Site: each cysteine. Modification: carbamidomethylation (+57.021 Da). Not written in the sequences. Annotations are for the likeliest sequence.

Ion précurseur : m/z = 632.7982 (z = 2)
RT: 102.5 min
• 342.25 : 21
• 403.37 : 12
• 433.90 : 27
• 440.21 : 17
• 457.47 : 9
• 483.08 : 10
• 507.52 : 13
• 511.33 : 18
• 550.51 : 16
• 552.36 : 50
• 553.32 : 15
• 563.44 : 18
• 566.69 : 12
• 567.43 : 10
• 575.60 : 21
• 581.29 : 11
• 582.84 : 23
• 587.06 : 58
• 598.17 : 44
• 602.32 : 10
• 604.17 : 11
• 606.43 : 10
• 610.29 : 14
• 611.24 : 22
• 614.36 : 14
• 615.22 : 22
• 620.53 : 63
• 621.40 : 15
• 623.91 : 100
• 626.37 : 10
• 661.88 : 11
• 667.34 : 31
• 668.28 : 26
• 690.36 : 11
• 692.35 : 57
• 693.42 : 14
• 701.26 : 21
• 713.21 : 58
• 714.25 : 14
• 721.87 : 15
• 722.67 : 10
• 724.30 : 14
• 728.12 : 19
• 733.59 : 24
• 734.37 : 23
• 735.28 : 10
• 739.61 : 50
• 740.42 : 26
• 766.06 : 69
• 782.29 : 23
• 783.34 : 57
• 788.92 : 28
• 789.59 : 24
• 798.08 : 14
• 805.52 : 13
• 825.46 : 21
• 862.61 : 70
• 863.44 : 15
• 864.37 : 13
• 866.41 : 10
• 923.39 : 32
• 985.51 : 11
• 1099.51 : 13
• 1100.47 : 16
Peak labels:
440.21  y3 +CNF
598.17  y5 +GT
713.21  y6 +D
923.39  y8 +PI
342.25  b3 +IID
552.36  b5 +PI
667.34  b6 +D
724.30  b7 +G
825.46  b8 +T
985.51  b9 +C
1099.51  b10 +N
623.91  parent-H2O 2+
553.32  b5 isotope
714.25  y6 isotope
Possible sequences:
- IIDPIDGTCNF | 0.99
PTMs: only the fixed ones | Calculated mass: 1263.5805 Da | Error: +1.0 ppm | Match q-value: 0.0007 | From protein: Inositol monophosphatase 2 (IMPA2, O14732) | Residues: 99-109 | Protein's organism: Homo sapiens | Order not fixed by the main ion series: I1-D3, P4-I5

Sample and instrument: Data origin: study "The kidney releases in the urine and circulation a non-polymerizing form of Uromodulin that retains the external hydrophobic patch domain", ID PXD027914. Sample origin: Homo sapiens. The sample: method: Orbitrap Fusion Lumos, chymotrypsin digest, CID. Digested with chymotrypsin. Fragmentation used: CID. Fragments were measured at unit resolution, so match them within 0.5 m/z.